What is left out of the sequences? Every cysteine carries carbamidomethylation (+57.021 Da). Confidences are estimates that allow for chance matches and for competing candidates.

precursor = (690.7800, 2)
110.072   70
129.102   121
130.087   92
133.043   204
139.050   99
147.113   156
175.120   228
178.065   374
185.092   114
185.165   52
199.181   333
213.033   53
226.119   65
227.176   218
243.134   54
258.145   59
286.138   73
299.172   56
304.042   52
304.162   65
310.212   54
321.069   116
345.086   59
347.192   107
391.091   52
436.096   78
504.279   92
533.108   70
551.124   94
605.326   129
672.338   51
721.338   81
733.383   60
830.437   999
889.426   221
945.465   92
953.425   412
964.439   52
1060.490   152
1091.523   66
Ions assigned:
y1 175.120
y2 304.162
y4 504.279
y5 605.326
y6 733.383
y7 830.437
y8 945.465
y9 1060.490
b2 321.069
b3 436.096
b4 551.124
b4-H2O 533.108
a1 133.043
PQ internal 226.119
LE internal 243.134
CDD internal 391.091
Likeliest peptide: CCDDPQTSLER
Confidence in the match: confident, 99%
Modified residues: only the fixed ones; Error: +0.6 ppm; Intensity explained: 46%; Bonds covered: 8 of 10; Species: Spodoptera frugiperda; Observed mass: 1379.545 Da; Residues the ladder does not order: S8-L9

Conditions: The study's record names Spodoptera frugiperda and Trichoplusia ni. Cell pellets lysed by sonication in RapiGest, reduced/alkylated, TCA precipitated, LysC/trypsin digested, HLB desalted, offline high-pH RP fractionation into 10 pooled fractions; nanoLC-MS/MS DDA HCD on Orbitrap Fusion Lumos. Conditions of this sample: strain: Sf21; material: cells; extract: tryptic peptides, high pH reversed-phase prefractionated; method: MaxQuant Andromeda peak list, HCD FTMS. The proteins were cleaved with trypsin. Note that fragments of known charge are reported as if singly charged.